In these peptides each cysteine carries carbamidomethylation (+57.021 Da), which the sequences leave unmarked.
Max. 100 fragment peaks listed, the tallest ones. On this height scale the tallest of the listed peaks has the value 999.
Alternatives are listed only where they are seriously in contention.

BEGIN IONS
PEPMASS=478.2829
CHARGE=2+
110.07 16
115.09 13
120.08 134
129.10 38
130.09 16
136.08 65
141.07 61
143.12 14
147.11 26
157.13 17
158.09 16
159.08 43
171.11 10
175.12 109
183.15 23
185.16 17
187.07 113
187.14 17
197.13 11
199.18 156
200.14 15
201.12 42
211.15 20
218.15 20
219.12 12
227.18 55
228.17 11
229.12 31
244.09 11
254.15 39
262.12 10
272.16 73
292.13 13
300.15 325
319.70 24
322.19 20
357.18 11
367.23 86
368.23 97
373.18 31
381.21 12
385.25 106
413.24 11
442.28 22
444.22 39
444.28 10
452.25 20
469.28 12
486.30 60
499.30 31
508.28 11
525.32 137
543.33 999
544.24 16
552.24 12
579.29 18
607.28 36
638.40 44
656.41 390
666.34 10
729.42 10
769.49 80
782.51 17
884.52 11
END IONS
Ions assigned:
175.12 y1 +R
385.25 y3 +PL
486.30 y4 +T
543.33 y5 +G
272.16 y5^2
656.41 y6 +I
769.49 y7 +L
884.52 y8 +D
187.07 b2 +AD
300.15 b3 +L
413.24 b4 +I
158.09 y1-17
368.23 y3-17
525.32 y5-18
638.40 y6-18
319.70 y6-18^2
452.25 b5-18
159.08 a2
469.28 p-18^2
143.12 internal IG-28
171.11 internal IG
183.15 internal PL-28
199.18 internal LI-28
201.12 internal DL-28
211.15 internal PL
227.18 internal LI
229.12 internal DL
Top hit: ADLIGTPLR (near certain)
PTMs: none; Chemical formula: C42H74N12O13; Error: +1.5 ppm; From protein: NADH(P)-binding family protein (C7S16_1928, A0AAW9D468); Measured neutral mass: 954.551 Da

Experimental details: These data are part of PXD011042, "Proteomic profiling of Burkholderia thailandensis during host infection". Species listed for the study: Homo sapiens and Burkholderia thailandensis. The study applies BONCAT labelling (azidonorleucine incorporated through an engineered methionyl-tRNA synthetase, then biotin click chemistry and streptavidin enrichment) to Burkholderia thailandensis. It profiles the bacterial proteome during infection of A549 human lung epithelial cells and compares it with bacterial monoculture in LB. Input lysates and enriched eluates were analysed, with three biological replicates per condition for the quantitative comparison. Sample conditions: extract: total lysate (input); fraction: gel band 9. Enzyme: trypsin. Mass spectrometer used: Q Exactive.